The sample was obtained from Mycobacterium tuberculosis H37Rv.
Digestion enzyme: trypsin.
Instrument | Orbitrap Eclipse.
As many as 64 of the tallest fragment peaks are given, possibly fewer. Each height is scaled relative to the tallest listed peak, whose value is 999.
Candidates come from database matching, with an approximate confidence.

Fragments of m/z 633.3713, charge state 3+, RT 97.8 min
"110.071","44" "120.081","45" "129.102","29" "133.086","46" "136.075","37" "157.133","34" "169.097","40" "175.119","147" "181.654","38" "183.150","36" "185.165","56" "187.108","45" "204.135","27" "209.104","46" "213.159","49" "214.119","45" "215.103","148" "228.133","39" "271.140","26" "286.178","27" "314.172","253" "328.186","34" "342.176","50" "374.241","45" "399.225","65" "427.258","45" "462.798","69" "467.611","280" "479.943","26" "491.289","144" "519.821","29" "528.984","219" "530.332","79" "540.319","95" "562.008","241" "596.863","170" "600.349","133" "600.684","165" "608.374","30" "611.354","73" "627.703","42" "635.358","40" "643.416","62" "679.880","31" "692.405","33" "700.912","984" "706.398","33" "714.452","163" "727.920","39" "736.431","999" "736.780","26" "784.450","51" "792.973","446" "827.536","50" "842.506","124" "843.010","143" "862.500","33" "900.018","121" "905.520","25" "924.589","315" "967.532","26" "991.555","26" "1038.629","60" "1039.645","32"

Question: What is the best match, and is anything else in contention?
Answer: VDVLAHALAQLRPLPER
Assignment confidence: 99%

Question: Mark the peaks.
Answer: 175.119 is y1, 611.354 is y5, 540.319 is y9++, 596.863 is y10++, 700.912 is y12++, 736.431 is y13++, 792.973 is y14++, 528.984 is y14+++, 842.506 is y15++, 562.008 is y15+++, 900.018 is y16++, 600.349 is y16+++, 215.103 is b2, 314.172 is b3, 427.258 is b4, 635.358 is b6, 862.500 is b16++, 692.405 is y12-NH3++, 727.920 is y13-NH3++, 187.108 is a2, 286.178 is a3, 627.703 is prec-NH3+++, 185.165 is internal-VL-CO, 209.104 is internal-AH, 213.159 is internal-VL, 328.186 is internal-DVL, 399.225 is internal-DVLA, 110.071 is imm. H, 600.684 is y16+++ 13C, 843.010 is y15++ 13C